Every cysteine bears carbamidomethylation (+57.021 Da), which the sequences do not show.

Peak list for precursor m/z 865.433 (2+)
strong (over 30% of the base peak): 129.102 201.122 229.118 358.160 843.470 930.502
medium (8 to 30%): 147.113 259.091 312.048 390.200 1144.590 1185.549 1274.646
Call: VEEVEDVSPGSWGLVK
Probability correct: 90%
Molecular formula: C77H120N18O27; Calculated monoisotopic mass: 1728.8570 Da; Matched intensity: 86%; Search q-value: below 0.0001; Taxon: Macaca mulatta; Neutral mass: 1728.851 Da
Peaks accounted for: {"147.113": "y1", "843.470": "y8", "930.502": "y9", "1144.590": "y11", "229.118": "b2", "358.160": "b3", "129.102": "y1-H2O", "201.122": "a2", "259.091": "EE internal"}

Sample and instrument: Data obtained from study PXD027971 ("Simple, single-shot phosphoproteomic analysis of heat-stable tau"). Species in the dataset: Macaca mulatta and Rattus norvegicus. Conditions of this sample: material: dorsolateral prefrontal cortex; time: 7 years of age; age group: young; extract: heat-stable fraction, total lysate (unenriched). Proteins were cut into peptides with trypsin. Instrument | Q Exactive.